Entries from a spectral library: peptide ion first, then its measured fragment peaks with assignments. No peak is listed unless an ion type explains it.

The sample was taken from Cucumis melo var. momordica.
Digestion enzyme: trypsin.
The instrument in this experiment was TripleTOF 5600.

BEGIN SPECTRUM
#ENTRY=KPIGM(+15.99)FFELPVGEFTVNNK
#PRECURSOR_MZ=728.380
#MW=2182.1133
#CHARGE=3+
Peak m/z	I	Annotation
1275.695	6	b11
1217.655	6	y11
1104.569	45	y10
1087.537	6	y10-NH3
1079.562	61	b9
1051.560	6	a9
1015.562	13	b9-CH4SO
1007.508	34	y9
966.475	43	b8
908.440	100	y8
902.482	10	b8-CH4SO
851.428	9	y7
837.440	6	b7
722.384	26	y6
704.380	6	y6-H2O
690.370	6	b6
609.336	4	y11^2+
575.308	23	y5
526.270	4	b5-NH3
474.269	8	y4
383.195	9	int(PVGE)
375.197	16	y3
261.156	6	y2
243.134	4	int(EL)
229.127	4	y4-NH3^2+
197.128	9	int(PV)
169.133	15	int(PV-CO)
129.102	8	y1-H2O
120.081	21	imm(F)
102.054	4	imm(E)
END SPECTRUM
ID confidence: very strong

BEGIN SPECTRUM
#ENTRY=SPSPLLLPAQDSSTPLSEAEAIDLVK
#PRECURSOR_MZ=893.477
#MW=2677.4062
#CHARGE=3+
Peak m/z	I	Annotation
1970.991	2	y19
1472.783	5	y14
1394.716	15	b14
1385.758	5	y13
1376.706	11	b14-H2O
1293.667	3	b13
1284.703	100	y12
1275.654	6	b13-H2O
1266.686	3	y12-H2O
1206.643	4	b12
1187.646	16	y11
1119.598	5	b11
1074.572	32	y10
1004.573	7	b10
987.532	13	y9
876.523	7	b9
858.495	15	y8
787.456	9	y7
708.430	53	b7
690.418	12	b7-H2O
680.432	5	a7
658.414	7	y6
627.295	2	int(PLSEAE)
621.397	4	int(PSPLLL)
595.345	21	b6
587.376	5	y5
577.330	6	b6-H2O
567.348	4	a6
508.311	2	int(PSPLL)
499.217	4	int(PAQDS)
482.257	6	b5
474.292	10	y4
427.221	2	int(PLSE)
412.184	12	int(PAQD)
411.257	2	int(SPLL)
395.230	3	int(PSPL)
359.266	2	y3
324.230	4	int(PLL)
298.176	5	int(SPL)
297.157	5	int(PAQ)
272.121	3	b3
246.180	3	y2
211.144	7	int(PL)
185.092	4	b2
183.150	9	int(PL-CO)
147.113	4	y1
END SPECTRUM
ID confidence: very strong

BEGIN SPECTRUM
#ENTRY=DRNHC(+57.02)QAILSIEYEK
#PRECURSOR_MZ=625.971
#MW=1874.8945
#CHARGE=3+
Peak m/z	I	Annotation
994.561	28	y8
882.371	77	b7
881.463	100	y7
811.342	49	b6
768.374	66	y6
598.286	66	b10^2+
568.265	28	y4
523.235	67	b4
498.218	69	b8^2+
147.112	35	y1
136.074	59	imm(Y)
129.104	28	y1-H2O
END SPECTRUM
ID confidence: very strong